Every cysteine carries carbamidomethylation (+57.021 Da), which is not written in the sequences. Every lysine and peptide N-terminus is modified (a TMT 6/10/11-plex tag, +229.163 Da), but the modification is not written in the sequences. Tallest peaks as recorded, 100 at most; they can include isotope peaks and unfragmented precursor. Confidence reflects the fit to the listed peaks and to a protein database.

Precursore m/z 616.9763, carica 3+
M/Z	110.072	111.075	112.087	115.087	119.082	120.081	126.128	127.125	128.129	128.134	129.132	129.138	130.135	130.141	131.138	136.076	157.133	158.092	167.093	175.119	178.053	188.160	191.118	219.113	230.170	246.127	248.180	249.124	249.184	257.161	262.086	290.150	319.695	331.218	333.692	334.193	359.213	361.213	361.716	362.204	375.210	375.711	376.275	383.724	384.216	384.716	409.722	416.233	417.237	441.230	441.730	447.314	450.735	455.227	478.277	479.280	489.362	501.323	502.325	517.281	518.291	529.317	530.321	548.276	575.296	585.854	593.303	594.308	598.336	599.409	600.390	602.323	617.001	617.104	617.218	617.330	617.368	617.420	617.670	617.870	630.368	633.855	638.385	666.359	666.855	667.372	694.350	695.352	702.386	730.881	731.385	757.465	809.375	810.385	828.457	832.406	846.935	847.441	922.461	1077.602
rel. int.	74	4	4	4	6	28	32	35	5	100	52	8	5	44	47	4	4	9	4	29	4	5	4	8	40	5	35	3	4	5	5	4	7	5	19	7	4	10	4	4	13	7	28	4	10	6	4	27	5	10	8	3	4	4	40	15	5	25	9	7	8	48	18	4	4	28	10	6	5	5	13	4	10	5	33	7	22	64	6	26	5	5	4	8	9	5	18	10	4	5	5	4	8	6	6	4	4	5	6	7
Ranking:
  EGIHTCLDTN[Deamidated]GFVR	99%
Modifications: deamidation on N10 | Chemical formula: C76[13C]4H126N21[15N]O26S | Calculated monoisotopic mass: 1847.9039 Da | Error: +1.7 ppm | Intensity explained: 62%
Peak assignments:
| m/z | ion |
|---|---|
| 110.072 | H immonium |
| 111.075 | H immonium isotope |
| 112.087 | R-NH3 immonium |
| 120.081 | F immonium |
| 126.128 | tag reporter |
| 127.125 | tag reporter |
| 128.129 | tag reporter |
| 128.134 | tag reporter |
| 129.132 | tag reporter |
| 129.138 | tag reporter |
| 130.135 | tag reporter |
| 130.141 | tag reporter |
| 131.138 | tag reporter |
| 158.092 | y1-NH3 |
| 175.119 | y1 |
| 230.170 | whole tag |
| 257.161 | y2-NH3 |
| 262.086 | int TC |
| 331.218 | a1 |
| 333.692 | b4++ |
| 334.193 | b4++ isotope |
| 359.213 | b1 |
| 375.210 | b5-H2O++ |
| 375.711 | b5-H2O++ isotope |
| 384.216 | b5++ |
| 384.716 | b5++ isotope |
| 416.233 | b2 |
| 417.237 | b2 isotope |
| 455.227 | b6-H2O++ |
| 478.277 | y4 |
| 479.280 | y4 isotope |
| 501.323 | a3 |
| 502.325 | a3 isotope |
| 529.317 | b3 |
| 530.321 | b3 isotope |
| 593.303 | y5 |
| 594.308 | y5 isotope |
| 694.350 | y6 |
| 695.352 | y6 isotope |
| 809.375 | y7 |
| 810.385 | y7 isotope |
| 922.461 | y8 |

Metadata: Digest: trypsin.